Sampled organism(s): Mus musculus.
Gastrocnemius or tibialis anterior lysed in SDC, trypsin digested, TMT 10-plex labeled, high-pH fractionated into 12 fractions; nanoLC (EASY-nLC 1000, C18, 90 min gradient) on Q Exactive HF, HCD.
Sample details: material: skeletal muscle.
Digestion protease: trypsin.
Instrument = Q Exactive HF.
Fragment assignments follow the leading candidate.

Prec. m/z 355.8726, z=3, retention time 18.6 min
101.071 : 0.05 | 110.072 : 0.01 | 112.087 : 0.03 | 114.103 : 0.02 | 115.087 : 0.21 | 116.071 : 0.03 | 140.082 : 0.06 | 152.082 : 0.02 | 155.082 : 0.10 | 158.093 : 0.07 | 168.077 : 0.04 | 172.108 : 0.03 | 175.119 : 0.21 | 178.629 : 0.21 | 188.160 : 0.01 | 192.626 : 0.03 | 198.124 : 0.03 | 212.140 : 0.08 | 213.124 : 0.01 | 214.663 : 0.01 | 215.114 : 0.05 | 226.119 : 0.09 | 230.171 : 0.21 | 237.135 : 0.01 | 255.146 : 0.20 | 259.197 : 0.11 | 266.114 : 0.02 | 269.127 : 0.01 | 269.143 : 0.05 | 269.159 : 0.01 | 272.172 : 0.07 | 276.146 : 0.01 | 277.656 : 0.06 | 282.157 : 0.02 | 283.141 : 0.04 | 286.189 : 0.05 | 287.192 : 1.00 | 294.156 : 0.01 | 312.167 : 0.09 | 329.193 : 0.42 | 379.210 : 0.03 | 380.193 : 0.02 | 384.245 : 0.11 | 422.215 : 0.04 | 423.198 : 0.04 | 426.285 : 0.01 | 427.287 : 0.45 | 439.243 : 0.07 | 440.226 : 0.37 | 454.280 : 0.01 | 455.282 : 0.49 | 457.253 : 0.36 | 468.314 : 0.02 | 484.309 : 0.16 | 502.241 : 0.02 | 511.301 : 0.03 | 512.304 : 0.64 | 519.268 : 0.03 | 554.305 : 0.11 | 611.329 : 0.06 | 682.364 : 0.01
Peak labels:
  175.119 y1
  272.172 y2
  329.193 y3
  457.253 y4
  554.305 y5
  277.656 y5++
  611.329 y6
  682.364 y7
  287.192 b1
  384.245 b2
  455.282 b3
  512.304 b4
  158.093 y1-NH3
  255.146 y2-NH3
  312.167 y3-NH3
  439.243 y4-H2O
  440.226 y4-NH3
  269.143 y5-NH3++
  259.197 a1
  427.287 a3
  484.309 a4
  155.082 int. GP
  198.124 int. PQ-CO
  226.119 int. PQ
  283.141 int. GPQ
  380.193 int. PQGP
  101.071 Q immonium
  112.087 R-NH3 immonium
  230.171 intact tag
Rank 1: [+229.1629]-GPAGPQGPR (confidence 0.99)
Molecular formula: C43[13C]4H77N14[15N]O13
Calculated monoisotopic mass: 1064.5930 Da
Matched intensity: 83%
Cleavages seen: 8 of 8
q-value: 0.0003
Residues whose order the peaks leave open: none